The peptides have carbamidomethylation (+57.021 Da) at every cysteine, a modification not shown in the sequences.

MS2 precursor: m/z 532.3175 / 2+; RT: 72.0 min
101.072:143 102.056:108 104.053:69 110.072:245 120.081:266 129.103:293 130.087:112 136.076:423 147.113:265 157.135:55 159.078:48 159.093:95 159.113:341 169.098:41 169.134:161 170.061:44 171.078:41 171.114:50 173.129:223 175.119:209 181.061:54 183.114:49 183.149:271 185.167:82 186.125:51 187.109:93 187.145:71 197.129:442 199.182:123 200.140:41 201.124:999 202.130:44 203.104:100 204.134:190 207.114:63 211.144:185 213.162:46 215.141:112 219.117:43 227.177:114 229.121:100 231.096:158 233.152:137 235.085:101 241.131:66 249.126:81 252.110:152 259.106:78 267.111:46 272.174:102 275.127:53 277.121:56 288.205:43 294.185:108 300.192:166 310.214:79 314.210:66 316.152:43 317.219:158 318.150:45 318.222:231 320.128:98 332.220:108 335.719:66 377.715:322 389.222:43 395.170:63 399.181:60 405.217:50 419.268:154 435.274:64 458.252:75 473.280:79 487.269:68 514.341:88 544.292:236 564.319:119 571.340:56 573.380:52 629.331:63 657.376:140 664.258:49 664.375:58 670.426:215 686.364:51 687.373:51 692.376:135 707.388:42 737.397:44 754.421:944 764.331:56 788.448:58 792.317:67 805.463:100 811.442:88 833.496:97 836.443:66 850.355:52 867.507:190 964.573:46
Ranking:
1. VPLPLGPQSR	0.99
Modified residues: none
Elemental formula: C48H82N14O13
Calculated monoisotopic mass: 1062.6186 Da
Precursor mass error: +1.8 ppm
Share of listed intensity explained: 23%
Cleavages seen: 7 of 9
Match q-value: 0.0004
Observed mass: 1062.620 Da
Ions assigned:
- y1, 175.119
- y4, 487.269
- y5, 544.292
- y6, 657.376
- y7, 754.421
- y7^2+, 377.715
- y8, 867.507
- y9, 964.573
- b2, 197.129
- b3, 310.214
- y7-NH3, 737.397
- a2, 169.134
- Imm-Q, 101.072

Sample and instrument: Digestion enzyme: trypsin. Fragmentation used: HCD.